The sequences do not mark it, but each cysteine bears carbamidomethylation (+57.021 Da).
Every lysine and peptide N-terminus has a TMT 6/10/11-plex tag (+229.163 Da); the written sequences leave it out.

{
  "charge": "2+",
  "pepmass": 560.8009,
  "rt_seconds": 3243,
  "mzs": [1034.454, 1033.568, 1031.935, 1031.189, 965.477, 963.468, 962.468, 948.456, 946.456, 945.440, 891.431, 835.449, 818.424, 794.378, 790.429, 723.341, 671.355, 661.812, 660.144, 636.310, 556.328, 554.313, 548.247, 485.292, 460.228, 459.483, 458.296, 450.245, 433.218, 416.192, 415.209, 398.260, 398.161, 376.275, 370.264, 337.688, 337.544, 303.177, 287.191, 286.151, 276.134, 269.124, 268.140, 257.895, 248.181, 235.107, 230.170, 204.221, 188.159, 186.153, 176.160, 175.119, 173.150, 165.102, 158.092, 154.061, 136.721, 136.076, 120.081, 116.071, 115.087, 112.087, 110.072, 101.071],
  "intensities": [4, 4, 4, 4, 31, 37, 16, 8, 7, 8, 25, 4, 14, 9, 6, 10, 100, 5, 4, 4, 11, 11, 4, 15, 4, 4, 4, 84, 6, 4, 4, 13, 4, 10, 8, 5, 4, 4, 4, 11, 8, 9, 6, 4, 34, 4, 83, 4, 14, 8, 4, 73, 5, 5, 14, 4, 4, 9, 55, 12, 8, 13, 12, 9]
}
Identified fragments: Q immonium (101.07), R-NH3 immonium (112.09), F immonium (120.08), y1-NH3 (158.09), y1 (175.12), whole tag (230.17), FQ internal (276.13), y2-NH3 (286.15), y2 (303.18), a2 (370.26), b2 (398.26), y3-NH3 (433.22), y3 (450.25), b3 (485.29), y4-NH3 (548.25), b4 (556.33), y5 (636.31), b5 (671.36), y6 (723.34), a6 (790.43), y7 (794.38), b6 (818.42)
Ranking:
1. PASADFQR (high, 99%)
Chemical formula: C46[13C]4H78N13[15N]O15; Calculated mass: 1119.5876 Da; Share of listed intensity explained: 60%; Source protein: Immunoglobulin-binding protein 1 (Igbp1, Q61249); Location: 289-296; Species: Mus musculus; Precursor neutral mass: 1119.587 Da

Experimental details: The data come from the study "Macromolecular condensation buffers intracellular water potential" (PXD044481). organism=Mus musculus. Peptides were produced with trypsin as the protease. The measurements used Q Exactive as the mass spectrometer and HCD for fragmentation.